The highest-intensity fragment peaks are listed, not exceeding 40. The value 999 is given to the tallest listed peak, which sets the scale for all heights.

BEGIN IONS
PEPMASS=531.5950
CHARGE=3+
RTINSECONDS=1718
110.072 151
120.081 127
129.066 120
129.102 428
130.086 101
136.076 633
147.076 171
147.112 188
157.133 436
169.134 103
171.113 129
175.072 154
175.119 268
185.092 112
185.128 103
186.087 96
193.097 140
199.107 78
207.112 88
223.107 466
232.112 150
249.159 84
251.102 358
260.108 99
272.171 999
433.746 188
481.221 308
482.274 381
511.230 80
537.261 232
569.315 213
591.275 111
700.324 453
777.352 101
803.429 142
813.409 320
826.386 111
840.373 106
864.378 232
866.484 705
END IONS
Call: SSSSYSQPSLGTVHR (confidence 90%)
Modified residues: none
Chemical formula: C66H105N21O25
Monoisotopic mass: 1591.7590 Da
Mass error: +2.6 ppm
Bond coverage: 4 of 14
Organism: Nasonia vitripennis
Observed mass: 1591.763 Da
Residues whose order the peaks leave open: S3-Q7, P8-L10, G11-H14
Labelled peaks:
- 110.072: H immonium
- 136.076: Y immonium
- 147.076: a2
- 175.072: b2
- 175.119: y1
- 433.746: y8^2+
- 569.315: y5
- 866.484: y8

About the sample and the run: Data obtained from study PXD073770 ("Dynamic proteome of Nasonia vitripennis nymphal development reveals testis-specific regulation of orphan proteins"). The biological material was derived from Nasonia vitripennis. Enzymatic digestion was performed using trypsin. Instrument = Q Exactive HF.